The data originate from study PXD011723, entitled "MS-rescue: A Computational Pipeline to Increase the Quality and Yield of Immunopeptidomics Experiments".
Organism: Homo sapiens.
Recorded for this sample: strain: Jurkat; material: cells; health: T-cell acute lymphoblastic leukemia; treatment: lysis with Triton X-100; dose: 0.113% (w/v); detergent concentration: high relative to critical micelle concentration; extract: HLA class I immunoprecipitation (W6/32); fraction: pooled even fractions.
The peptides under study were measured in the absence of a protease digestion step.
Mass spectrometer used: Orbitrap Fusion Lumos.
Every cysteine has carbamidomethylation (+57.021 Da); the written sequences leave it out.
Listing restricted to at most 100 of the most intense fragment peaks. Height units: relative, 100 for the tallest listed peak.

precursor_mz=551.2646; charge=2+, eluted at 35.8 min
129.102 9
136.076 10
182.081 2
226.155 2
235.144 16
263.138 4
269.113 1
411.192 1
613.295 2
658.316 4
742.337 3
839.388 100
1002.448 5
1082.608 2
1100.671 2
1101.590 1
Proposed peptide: VYPERSTSY - confident
PTMs: none
Molecular formula: C49H72N12O17
Monoisotopic mass: 1100.5138 Da
Precursor error: +0.7 ppm
Bonds covered: 6 of 8
From protein: Serine/arginine-rich splicing factor 9 (SRSF9, Q13242)
Residues: 182-190
Species: Homo sapiens
Annotation: 136.076 [imm Y], 182.081 [y1], 235.144 [a2], 263.138 [b2], 269.113 [y2], 411.192 [y7-H2O²⁺], 613.295 [y5], 658.316 [int PERSTS], 742.337 [y6], 839.388 [y7], 1002.448 [y8]